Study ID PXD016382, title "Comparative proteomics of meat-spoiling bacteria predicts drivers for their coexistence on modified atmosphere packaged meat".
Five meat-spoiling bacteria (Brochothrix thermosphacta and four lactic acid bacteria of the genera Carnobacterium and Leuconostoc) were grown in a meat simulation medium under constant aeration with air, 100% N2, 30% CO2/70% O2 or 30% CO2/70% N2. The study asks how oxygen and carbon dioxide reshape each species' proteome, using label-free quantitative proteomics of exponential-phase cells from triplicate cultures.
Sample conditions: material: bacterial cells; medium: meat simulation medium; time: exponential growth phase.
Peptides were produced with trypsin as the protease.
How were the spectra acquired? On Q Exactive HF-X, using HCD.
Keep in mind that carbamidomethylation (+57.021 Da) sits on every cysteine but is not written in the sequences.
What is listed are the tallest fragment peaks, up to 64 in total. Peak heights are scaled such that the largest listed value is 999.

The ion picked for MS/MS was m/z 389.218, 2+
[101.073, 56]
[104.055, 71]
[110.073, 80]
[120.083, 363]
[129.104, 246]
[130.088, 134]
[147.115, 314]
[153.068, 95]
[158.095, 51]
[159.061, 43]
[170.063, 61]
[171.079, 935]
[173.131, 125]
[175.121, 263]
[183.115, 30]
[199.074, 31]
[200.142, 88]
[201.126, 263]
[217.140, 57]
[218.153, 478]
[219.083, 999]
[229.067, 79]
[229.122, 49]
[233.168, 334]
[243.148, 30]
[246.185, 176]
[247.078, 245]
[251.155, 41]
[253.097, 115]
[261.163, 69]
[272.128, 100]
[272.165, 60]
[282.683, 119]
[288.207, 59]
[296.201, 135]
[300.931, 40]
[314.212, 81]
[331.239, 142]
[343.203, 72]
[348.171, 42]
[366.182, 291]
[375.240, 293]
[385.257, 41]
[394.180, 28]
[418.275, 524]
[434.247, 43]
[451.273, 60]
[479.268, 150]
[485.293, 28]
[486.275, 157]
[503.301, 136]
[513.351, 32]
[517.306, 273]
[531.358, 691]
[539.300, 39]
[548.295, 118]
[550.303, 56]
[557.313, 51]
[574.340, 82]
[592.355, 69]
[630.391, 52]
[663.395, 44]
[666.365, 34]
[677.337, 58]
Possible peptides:
- DMISIAK (0.90)
PTMs: none
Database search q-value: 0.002
Observed mass: 776.421 Da
Matched peaks: 147.115 = y1 | 218.153 = y2 | 331.239 = y3 | 418.275 = y4 | 531.358 = y5 | 247.078 = b2 | 129.104 = y1-H2O | 130.088 = y1-NH3 | 200.142 = y2-H2O | 201.126 = y2-NH3 | 314.212 = y3-NH3 | 513.351 = y5-H2O | 229.067 = b2-H2O | 219.083 = a2 | 272.165 = int. SIA | 104.055 = Imm-M
Probably mixed in: LDHLLAQSLR, charge 3, m/z 389.23; its peaks: 175.121 = y1 | 229.122 = b2 | 288.207 = y2 | 366.182 = b3 | 375.240 = y3 | 479.268 = b4 | 503.301 = y4 | 574.340 = y5 | 592.355 = b5 | 663.395 = b6